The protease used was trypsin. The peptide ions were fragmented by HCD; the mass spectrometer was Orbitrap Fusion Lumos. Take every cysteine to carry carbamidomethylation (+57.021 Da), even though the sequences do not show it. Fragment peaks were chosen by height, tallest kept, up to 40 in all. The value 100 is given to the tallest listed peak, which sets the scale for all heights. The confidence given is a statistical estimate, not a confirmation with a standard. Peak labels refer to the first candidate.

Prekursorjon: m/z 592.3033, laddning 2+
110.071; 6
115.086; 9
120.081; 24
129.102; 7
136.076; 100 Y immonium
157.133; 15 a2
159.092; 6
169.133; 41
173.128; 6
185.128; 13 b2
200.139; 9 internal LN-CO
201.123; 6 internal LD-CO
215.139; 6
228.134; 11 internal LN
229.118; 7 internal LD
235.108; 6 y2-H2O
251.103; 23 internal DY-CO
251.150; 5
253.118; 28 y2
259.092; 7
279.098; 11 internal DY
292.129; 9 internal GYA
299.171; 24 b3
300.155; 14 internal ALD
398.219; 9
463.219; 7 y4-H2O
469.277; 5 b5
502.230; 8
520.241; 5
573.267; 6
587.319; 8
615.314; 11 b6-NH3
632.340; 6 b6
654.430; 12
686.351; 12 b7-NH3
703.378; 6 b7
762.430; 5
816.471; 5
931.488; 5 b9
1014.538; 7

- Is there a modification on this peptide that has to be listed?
  No, none.

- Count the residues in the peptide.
  Number of residues: 11.

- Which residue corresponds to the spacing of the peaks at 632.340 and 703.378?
  The interval measures 71.038 and matches alanine (A), residue mass 71.037.

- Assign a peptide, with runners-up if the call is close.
  1. ALNLGYALDYA | 99%

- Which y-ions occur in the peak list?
  y2.

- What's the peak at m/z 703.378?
  Peak at m/z 703.378, assigned b7: the first 7 residues (ALNLGYA), charge 1+.